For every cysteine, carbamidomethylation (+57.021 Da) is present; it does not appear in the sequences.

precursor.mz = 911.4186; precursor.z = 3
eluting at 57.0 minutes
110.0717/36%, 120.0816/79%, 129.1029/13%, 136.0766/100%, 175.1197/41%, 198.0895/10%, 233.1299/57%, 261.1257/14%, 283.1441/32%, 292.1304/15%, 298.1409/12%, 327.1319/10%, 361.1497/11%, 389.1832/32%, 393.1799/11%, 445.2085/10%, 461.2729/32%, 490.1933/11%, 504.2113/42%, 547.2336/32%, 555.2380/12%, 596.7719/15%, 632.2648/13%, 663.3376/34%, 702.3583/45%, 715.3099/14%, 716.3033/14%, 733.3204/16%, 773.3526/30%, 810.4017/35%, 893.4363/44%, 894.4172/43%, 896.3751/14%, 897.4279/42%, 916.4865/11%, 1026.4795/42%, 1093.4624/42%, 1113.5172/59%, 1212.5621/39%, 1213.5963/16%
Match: PYQDQTYQSVYFVSESFSDAKDK (high, 99%)
Molecular formula: C123H174N28O43; Monoisotopic mass: 2731.2290 Da; Precursor mass error: +1.8 ppm; Cleavages seen: 13 of 22; Protein: Tyrosine 3-monooxygenase (TH, P07101); Protein's organism: Homo sapiens; Precursor neutral mass: 2731.234 Da
Identified fragments:
110.0717/36% "n/a", 120.0816/79% "imm F", 129.1029/13% "y1-18", 136.0766/100% "imm Y", 175.1197/41% "n/a", 198.0895/10% "n/a", 233.1299/57% "a2", 261.1257/14% "b2", 283.1441/32% "n/a", 292.1304/15% "internal-YQ", 298.1409/12% "n/a", 327.1319/10% "n/a", 361.1497/11% "n/a", 389.1832/32% "b3", 393.1799/11% "internal-QTY", 445.2085/10% "n/a", 461.2729/32% "y4", 490.1933/11% "n/a", 504.2113/42% "b4", 547.2336/32% "n/a", 555.2380/12% "n/a", 596.7719/15% "n/a", 632.2648/13% "b5", 663.3376/34% "y6", 702.3583/45% "n/a", 715.3099/14% "b6-18", 716.3033/14% "n/a", 733.3204/16% "b6", 773.3526/30% "n/a", 810.4017/35% "y7", 893.4363/44% "n/a", 894.4172/43% "n/a", 896.3751/14% "b7", 897.4279/42% "y8", 916.4865/11% "n/a", 1026.4795/42% "y9", 1093.4624/42% "b9-18", 1113.5172/59% "y10", 1212.5621/39% "y11", 1213.5963/16% "n/a"

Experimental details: Organism: Homo sapiens. Acquired with HCD fragmentation.